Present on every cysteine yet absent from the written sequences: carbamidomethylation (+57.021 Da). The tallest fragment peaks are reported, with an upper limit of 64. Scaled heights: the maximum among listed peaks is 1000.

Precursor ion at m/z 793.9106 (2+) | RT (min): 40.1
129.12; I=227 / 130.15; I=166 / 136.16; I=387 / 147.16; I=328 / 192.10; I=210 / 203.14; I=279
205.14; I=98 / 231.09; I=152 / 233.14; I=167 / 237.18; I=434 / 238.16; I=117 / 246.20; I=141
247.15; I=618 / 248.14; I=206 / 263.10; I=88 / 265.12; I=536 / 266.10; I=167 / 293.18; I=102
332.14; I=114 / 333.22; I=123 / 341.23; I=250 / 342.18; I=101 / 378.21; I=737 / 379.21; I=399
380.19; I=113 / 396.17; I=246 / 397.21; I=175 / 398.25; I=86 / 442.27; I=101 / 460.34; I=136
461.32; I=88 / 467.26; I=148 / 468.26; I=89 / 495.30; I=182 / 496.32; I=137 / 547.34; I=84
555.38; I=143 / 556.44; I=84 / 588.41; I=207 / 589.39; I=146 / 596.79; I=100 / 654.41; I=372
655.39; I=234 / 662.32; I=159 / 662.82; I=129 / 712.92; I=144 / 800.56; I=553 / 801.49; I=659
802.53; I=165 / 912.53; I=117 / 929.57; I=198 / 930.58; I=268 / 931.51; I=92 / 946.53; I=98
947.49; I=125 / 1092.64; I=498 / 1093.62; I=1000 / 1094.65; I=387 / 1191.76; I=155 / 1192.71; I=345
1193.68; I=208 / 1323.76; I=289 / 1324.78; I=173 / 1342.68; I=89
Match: YTMVYEPDKTLVK
Certainty: 99%
Elemental formula: C73H115N15O22S | Calculated mass: 1585.8062 Da | Explained intensity: 38% | Protein: BCLAF1 and THRAP3 family member 3 (Bclaf3, A2AG58) | Location: 549-561 | Neutral mass: 1585.807 Da | Stretches of unproven order: Y1-T2, P7-D8, T10-L11
Fragment ions:
129.12  y(1)-H2O
147.16  y(1)
237.18  a(2)
246.20  y(2)
247.15  b(2)-H2O
265.12  b(2)
341.23  y(3)-H2O
378.21  b(3)-H2O
396.17  b(3)
460.34  y(4)
467.26  a(4)
495.30  b(4)
588.41  y(5)
800.56  y(7)
912.53  y(8)-NH3
929.57  y(8)
1092.64  y(9)
1191.76  y(10)

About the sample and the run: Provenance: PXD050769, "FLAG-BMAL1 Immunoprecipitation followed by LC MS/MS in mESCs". Sampled organism(s): Mus musculus. Conditions of this sample: strain: embryonic stem cells; material: nuclear extract; genotype: FLAG-BMAL1 expressing; treatment: anti-FLAG immunoprecipitation; extract: anti-FLAG pull-down, on-bead tryptic digest. Digestion of the proteins employed trypsin. Note that the data were acquired on LTQ Orbitrap with HCD fragmentation. Fragments were measured at unit resolution, so match them within 0.5 m/z.